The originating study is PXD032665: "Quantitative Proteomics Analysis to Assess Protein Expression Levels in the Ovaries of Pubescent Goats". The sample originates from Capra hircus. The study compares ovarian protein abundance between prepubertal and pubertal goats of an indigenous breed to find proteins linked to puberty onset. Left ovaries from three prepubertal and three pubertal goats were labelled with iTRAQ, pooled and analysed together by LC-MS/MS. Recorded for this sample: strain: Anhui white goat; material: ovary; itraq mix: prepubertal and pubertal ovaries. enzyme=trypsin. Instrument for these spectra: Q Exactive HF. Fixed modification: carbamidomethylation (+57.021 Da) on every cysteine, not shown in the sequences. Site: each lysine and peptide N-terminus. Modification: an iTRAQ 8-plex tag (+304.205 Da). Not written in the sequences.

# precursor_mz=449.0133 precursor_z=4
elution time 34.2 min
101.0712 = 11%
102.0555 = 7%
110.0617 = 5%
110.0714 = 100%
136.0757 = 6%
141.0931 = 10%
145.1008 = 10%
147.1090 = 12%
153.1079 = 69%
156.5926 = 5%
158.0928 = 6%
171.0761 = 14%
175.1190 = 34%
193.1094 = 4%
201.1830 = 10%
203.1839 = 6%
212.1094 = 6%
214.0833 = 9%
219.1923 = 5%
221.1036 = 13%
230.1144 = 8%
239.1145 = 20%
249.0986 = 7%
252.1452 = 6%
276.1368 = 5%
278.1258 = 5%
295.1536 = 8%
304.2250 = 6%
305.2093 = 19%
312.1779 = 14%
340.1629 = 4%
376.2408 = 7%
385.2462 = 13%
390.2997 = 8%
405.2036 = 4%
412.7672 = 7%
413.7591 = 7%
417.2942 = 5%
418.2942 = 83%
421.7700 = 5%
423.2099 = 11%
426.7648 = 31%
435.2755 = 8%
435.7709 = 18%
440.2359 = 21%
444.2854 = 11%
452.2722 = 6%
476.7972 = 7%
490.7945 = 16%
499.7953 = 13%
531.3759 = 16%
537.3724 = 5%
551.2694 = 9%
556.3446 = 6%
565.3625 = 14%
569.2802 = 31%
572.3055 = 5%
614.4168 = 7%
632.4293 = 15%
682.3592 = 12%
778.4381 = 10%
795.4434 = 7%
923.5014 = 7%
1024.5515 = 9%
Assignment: IITHTQLLEQHR (very high, 99%)
PTMs: only the fixed ones; Precursor mass error: -1.2 ppm; Backbone bonds with an ion: 11 of 11; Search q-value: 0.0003; Order not fixed by the main ion series: none
Annotation:
101.0712	Q immonium
102.0555	E immonium
110.0714	H immonium
156.5926	y2²⁺
158.0928	y1-NH3
175.1190	y1
212.1094	y3-NH3²⁺
221.1036	int. TH-H2O
230.1144	int. TQ
239.1145	int. TH
276.1368	y4-H2O²⁺
295.1536	y2-NH3
312.1779	y2
340.1629	int. THT
376.2408	b4-H2O²⁺
385.2462	b4²⁺
390.2997	a1
418.2942	b1
423.2099	y3-NH3
426.7648	b5-H2O²⁺
435.7709	b5²⁺
440.2359	y3
490.7945	b6-H2O²⁺
499.7953	b6²⁺
531.3759	b2
551.2694	y4-H2O
556.3446	b7²⁺
569.2802	y4
572.3055	y9-H2O²⁺
614.4168	b3-H2O
632.4293	b3
682.3592	y5
795.4434	y6
923.5014	y7
1024.5515	y8